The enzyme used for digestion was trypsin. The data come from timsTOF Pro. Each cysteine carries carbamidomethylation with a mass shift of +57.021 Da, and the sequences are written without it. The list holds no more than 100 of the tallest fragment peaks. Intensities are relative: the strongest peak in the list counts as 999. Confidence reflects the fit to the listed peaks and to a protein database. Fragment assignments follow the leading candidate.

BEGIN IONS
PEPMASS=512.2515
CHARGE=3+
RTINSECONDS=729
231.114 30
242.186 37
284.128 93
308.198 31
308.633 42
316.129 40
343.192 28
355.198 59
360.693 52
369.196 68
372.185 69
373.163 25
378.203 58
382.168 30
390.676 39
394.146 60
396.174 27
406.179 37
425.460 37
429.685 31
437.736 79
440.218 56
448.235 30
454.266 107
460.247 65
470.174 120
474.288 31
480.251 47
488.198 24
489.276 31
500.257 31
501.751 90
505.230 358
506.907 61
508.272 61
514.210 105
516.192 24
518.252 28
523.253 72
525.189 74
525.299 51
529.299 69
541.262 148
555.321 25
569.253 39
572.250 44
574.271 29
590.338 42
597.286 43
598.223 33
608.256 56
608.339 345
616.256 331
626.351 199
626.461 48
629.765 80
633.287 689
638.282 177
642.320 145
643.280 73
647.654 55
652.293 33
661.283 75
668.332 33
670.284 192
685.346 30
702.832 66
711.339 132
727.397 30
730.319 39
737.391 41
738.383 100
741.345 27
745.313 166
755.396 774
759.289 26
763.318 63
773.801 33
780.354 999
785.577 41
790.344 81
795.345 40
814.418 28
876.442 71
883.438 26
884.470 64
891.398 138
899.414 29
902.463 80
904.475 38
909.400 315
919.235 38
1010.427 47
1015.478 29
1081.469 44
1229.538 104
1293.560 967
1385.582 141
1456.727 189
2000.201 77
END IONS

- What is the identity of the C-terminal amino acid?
  Lysine, i.e. K.

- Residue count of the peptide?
  Residues: 13.

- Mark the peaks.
  y4: 505.230
y5 +Q: 633.287
y6 +F: 780.354
y6(2+): 390.676
y7 +E: 909.400
y8 +T: 1010.427
y9 +A: 1081.469
y11 +PD: 1293.560
y12(2+) +K: 711.339
b2 +LK: 242.186
b4 +PD: 454.266
b5 +A: 525.299
b6 +T: 626.351
b7 +E: 755.396
b7(2+): 378.203
b8 +F: 902.463
y3-18: 372.185
y4-17: 488.198
y5-17: 616.256
y5-17(2+): 308.633
y6-17: 763.318
y6-17(2+): 382.168
y7-18: 891.398
y11-18(2+): 638.282
b5-17: 508.272
b6-18: 608.339
b7-18: 737.391
b7-18(2+): 369.196
a7: 727.397
PDATEF internal: 661.283

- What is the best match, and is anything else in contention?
  LKPDATEFQDQDK
Reliability: 0.99

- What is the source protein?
  Endoplasmin (AM587_10017650, A0A0W8C7F1), residues 234 to 246 (other genes whose proteins hold it: 3).

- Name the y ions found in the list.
  y4, y5, y6, y7, y8, y9, y11 and y12.